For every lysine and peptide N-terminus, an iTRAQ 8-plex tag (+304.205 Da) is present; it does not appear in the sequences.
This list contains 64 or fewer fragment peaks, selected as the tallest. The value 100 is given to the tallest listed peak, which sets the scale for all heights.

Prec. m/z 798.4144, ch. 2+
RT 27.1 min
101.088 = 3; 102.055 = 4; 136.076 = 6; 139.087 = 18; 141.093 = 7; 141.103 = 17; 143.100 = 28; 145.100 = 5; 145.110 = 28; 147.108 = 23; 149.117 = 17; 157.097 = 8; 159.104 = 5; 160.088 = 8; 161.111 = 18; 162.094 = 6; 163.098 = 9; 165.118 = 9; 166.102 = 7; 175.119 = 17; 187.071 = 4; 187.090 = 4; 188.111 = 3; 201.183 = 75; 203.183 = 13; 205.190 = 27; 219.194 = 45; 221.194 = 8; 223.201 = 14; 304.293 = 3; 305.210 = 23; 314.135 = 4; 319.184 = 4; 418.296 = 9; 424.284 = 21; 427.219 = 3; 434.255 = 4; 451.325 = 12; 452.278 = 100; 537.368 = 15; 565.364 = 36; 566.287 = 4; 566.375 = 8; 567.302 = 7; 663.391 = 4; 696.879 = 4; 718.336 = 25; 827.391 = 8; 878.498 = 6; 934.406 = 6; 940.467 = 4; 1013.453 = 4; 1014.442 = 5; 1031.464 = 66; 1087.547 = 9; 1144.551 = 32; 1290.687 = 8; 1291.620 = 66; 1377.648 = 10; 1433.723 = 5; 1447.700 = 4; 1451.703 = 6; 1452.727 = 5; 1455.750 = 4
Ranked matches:
1. FLPSELREDEG, highly likely
Modifications: only the fixed ones
Error: -0.2 ppm
Intensity explained: 36%
Cleavages seen: 4 of 10
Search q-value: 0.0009
Observed mass: 1594.814 Da
Peak labels:
m/z 102.055: imm(E)
m/z 187.071: y2-H2O
m/z 305.210: intact tag
m/z 314.135: internal-PSE
m/z 424.284: a1
m/z 427.219: internal-LPSE
m/z 452.278: b1
m/z 537.368: a2
m/z 565.364: b2
m/z 718.336: y6
m/z 878.498: b5
m/z 934.406: y8
m/z 1013.453: y9-H2O
m/z 1014.442: y9-NH3
m/z 1031.464: y9
m/z 1144.551: y10

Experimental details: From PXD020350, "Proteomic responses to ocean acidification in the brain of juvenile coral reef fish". Source organism: Acanthochromis polyacanthus. Sample conditions: material: whole brain; time: juvenile, 5 weeks old; extract: protein, tryptic peptides, SCX fractionated; mixed channels: control and elevated CO2 (short-term, long-term, inter-generational) for sensitive and tolerant parental phenotypes. Protein cleavage by trypsin. Recorded on Q Exactive HF.